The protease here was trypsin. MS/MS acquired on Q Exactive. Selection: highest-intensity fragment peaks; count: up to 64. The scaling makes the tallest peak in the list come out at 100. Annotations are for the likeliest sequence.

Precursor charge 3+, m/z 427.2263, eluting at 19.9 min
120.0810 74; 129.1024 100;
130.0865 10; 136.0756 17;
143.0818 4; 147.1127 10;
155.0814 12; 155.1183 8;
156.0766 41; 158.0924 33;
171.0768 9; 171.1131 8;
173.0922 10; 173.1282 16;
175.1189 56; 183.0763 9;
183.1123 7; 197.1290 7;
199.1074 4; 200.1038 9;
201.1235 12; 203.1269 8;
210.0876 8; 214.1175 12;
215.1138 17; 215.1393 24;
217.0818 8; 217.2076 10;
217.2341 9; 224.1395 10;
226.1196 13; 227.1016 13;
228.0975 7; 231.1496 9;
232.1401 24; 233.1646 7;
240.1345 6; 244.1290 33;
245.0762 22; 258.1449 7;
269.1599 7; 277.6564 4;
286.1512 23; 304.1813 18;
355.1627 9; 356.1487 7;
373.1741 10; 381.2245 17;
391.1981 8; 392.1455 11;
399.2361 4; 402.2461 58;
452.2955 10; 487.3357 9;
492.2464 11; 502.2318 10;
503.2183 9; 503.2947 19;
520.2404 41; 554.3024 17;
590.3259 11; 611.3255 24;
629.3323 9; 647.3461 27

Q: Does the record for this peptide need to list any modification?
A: No, there is none to report.

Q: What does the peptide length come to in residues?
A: 12 residues.

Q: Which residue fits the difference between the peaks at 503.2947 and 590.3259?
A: For a gap of 87.0312, the match is serine (S), with residue mass 87.0320.

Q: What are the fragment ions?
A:
m/z 175.1189: y1
m/z 232.1401: y2
m/z 402.2461: y4
m/z 503.2947: y5
m/z 590.3259: y6
m/z 647.3461: y7
m/z 244.1290: b2
m/z 373.1741: b3
m/z 520.2404: b4
m/z 158.0924: y1-17
m/z 215.1138: y2-17
m/z 286.1512: y3-17
m/z 629.3323: y7-18
m/z 226.1196: b2-18
m/z 227.1016: b2-17
m/z 355.1627: b3-18
m/z 356.1487: b3-17
m/z 502.2318: b4-18
m/z 503.2183: b4-17
m/z 492.2464: a4
m/z 171.1131: internal IG
m/z 173.1282: internal TV-28
m/z 183.1123: internal TV-18
m/z 201.1235: internal TV
m/z 217.0818: internal DE-28
m/z 240.1345: internal IGS-18
m/z 245.0762: internal DE
m/z 258.1449: internal IGS
m/z 392.1455: internal DEF
m/z 120.0810: imm(F)

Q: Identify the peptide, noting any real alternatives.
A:
* KDEFIGSTVAGR (prob. 0.99)